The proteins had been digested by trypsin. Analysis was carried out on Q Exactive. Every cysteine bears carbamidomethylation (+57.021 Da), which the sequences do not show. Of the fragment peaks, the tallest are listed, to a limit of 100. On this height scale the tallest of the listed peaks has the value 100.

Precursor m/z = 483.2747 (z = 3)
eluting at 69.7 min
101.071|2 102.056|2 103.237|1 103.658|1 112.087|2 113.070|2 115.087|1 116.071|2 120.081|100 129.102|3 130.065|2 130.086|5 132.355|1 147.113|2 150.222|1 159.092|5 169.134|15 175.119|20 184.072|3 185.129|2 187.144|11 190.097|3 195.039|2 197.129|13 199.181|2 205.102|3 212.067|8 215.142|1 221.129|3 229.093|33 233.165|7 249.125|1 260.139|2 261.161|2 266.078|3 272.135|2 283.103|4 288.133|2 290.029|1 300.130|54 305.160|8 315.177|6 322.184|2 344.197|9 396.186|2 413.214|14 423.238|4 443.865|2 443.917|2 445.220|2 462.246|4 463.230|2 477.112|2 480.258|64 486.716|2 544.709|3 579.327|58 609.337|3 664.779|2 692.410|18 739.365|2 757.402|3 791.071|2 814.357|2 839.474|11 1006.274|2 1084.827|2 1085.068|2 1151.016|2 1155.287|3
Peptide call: NNALPVFIVGTFR
Confidence: very high
Monoisotopic mass: 1446.7983 Da
Mass error: +2.7 ppm
Explained intensity: 82%
Bonds covered: 10 of 12
Neutral mass: 1446.802 Da
What each peak is: 120.081 [imm F]; 480.258 [y4]; 579.327 [y5]; 300.130 [b3]; 229.093 [b2]; 175.119 [y1]; 692.410 [y6]; 169.134 [internal-PV-CO]; 413.214 [b4]; 197.129 [internal-PV]; 839.474 [y7]; 344.197 [internal-PVF]; 212.067 [b2-NH3]; 305.160 [y2-NH3]; 233.165 [internal-FI-CO]; 423.238 [y3]; 283.103 [b3-NH3]; 462.246 [y4-H2O]; 609.337 [b6]; 221.129 [internal-TF-CO]; 463.230 [y4-NH3]; 322.184 [y2]; 185.129 [internal-AL]; 112.087 [imm R-NH3]; 396.186 [b4-NH3]; 272.135 [a3]; 261.161 [internal-FI]; 249.125 [internal-TF]